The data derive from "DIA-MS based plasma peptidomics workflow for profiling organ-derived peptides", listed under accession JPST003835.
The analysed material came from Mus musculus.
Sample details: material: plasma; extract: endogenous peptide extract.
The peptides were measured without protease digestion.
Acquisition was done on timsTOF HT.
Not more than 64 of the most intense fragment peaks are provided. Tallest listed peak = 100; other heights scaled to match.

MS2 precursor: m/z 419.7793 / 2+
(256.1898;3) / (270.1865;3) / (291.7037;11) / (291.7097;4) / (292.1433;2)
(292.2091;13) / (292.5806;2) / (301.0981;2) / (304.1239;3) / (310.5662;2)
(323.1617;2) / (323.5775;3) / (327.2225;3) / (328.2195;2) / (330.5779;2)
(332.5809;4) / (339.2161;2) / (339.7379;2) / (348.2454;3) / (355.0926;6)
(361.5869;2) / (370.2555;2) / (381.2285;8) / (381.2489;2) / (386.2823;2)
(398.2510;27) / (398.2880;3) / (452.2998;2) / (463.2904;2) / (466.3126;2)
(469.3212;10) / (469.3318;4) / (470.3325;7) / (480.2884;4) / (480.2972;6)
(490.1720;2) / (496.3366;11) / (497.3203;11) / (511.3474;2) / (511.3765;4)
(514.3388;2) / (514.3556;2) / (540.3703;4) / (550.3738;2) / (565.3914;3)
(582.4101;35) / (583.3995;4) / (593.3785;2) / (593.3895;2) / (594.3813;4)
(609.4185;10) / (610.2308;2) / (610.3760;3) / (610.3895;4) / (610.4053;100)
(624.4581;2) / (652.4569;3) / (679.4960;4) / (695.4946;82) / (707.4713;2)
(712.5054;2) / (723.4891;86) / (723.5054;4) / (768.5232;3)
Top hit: AGLRVLLP, more likely than not; else RQLIVLP, less likely
Neutral mass: 837.544 Da
Labelled peaks, assuming the first: a_4 (370.26); b_4-NH3 (381.23); b_4 (398.25); a_5 (469.32); b_5-NH3 (480.30); b_5 (497.32); a_6 (582.41); b_6-NH3 (593.38); b_6 (610.41); a_7 (695.49); b_7 (723.49)